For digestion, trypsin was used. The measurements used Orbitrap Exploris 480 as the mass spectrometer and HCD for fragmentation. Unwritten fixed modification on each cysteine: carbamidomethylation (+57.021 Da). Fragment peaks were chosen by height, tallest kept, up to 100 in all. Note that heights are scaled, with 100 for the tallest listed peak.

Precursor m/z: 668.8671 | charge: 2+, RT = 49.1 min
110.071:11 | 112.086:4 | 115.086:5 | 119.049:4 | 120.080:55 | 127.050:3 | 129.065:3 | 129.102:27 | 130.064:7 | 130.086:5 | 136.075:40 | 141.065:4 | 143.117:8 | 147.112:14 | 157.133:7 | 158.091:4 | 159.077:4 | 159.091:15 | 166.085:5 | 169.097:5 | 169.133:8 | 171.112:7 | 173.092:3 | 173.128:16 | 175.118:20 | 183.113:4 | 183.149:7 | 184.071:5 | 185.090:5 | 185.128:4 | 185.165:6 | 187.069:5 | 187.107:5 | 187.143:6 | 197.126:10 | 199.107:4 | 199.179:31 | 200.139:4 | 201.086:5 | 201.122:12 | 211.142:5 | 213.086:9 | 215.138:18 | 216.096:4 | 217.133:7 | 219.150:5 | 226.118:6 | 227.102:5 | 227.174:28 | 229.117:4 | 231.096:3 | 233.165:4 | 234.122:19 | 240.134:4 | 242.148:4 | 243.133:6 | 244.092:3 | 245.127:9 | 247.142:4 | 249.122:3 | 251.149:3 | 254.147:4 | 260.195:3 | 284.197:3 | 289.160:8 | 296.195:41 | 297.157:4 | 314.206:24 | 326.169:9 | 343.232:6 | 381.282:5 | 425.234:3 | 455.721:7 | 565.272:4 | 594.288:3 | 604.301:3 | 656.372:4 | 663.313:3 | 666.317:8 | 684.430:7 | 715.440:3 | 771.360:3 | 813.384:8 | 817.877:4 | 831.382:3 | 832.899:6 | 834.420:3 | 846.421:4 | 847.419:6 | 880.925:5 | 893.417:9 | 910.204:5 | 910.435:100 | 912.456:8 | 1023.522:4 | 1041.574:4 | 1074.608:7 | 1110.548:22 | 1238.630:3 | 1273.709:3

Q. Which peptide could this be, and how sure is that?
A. LLSIPFTFENR
Confidence in the match: 0.99

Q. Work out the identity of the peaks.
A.
mz,ion
112.086,imm(R-NH3)
120.080,imm(F)
158.091,y1-NH3
173.128,internal LS-CO
175.118,y1
183.113,internal LS-H2O
183.149,internal IP-CO
199.179,a2
201.122,internal LS
211.142,internal IP
216.096,internal EN-CO
217.133,internal PF-CO
227.174,b2
244.092,internal EN
245.127,internal PF
249.122,internal FT
289.160,y2
296.195,b3-H2O
314.206,b3
455.721,y7++
565.272,y4
666.317,y5
813.384,y6
893.417,y7-NH3
910.435,y7
1023.522,y8
1110.548,y9

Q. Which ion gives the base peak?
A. The identity of the m/z 910.435 peak is y7: the last 7 residues (PFTFENR), charge 1+.

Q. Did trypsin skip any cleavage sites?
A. None were missed.

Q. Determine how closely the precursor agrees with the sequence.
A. m/z calculated: 668.8666. Resulting error: +0.7 ppm.

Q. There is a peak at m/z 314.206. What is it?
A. Identity of m/z 314.206: b3 - the first 3 residues (LLS), charge 1+.